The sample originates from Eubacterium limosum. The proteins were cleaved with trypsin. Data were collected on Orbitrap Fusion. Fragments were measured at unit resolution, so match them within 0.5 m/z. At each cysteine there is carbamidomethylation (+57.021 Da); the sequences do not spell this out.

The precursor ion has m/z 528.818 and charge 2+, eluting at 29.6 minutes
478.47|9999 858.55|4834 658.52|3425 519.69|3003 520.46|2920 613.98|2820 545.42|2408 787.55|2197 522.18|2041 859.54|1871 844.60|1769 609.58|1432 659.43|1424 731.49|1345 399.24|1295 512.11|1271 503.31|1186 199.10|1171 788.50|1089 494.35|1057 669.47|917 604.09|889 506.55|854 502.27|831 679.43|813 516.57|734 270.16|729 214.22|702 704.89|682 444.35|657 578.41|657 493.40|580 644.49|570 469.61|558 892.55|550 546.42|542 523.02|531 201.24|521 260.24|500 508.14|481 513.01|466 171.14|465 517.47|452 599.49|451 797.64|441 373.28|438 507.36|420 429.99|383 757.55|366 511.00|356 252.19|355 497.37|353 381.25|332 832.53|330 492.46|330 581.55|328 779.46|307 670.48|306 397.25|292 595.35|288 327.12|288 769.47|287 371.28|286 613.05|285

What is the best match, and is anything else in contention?
TPAEITALLK (confidence 99%)

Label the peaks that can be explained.
y2 +LK (260.24); y3 +L (373.28); y4 +A (444.35); y5 +T (545.42); y6 +I (658.52); y7 +E (787.55); y8 +A (858.55); y9 2+ +P (478.47); b2 +TP (199.10); b3 +A (270.16); b4 +E (399.24); b3-H2O (252.19); b4-H2O (381.25); b5-H2O (494.35); b6-H2O (595.35); b8-H2O (779.46); b9-H2O (892.55); a2 (171.14); a4 (371.28); prec-H2O 2+ (519.69); y5 isotope (546.42); y6 isotope (659.43); y7 isotope (788.50); y8 isotope (859.54)

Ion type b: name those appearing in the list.
b2, b3 and b4.

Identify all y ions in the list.
y2, y3, y4, y5, y6, y7, y8 and y9.

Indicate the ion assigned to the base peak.
The ion y9 2+ gives the peak at m/z 478.47; it corresponds to the last 9 residues (PAEITALLK), charge 2+.